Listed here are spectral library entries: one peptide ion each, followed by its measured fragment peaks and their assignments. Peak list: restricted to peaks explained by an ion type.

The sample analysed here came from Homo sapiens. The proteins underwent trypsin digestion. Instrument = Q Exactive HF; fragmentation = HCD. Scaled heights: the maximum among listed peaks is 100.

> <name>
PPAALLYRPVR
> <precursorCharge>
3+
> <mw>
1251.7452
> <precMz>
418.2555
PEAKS
Ion at 136.0755, int. 2 (imm(Y))
Ion at 141.1022, int. 7 (int PA-28)
Ion at 169.0970, int. 8 (int PA)
Ion at 175.1194, int. 13 (y1)
Ion at 240.1347, int. 8 (int PAA)
Ion at 353.2179, int. 4 (int PAAL)
Ion at 371.2392, int. 3 (y3)
Ion at 385.9049, int. 16 (y10(3+))
Ion at 402.2452, int. 3 (y6(2+))
Ion at 450.2728, int. 2 (b5)
Ion at 458.7878, int. 4 (y7(2+))
Ion at 494.3095, int. 16 (y8(2+))
Ion at 529.8269, int. 38 (y9(2+))
Ion at 569.8376, int. 3 (y10-17(2+))
Ion at 578.3539, int. 100 (y10(2+))
Ion at 673.3702, int. 7 (y5-17)
Ion at 786.4612, int. 4 (y6-17)
Ion at 899.5406, int. 2 (y7-17)
Est. probability: 99%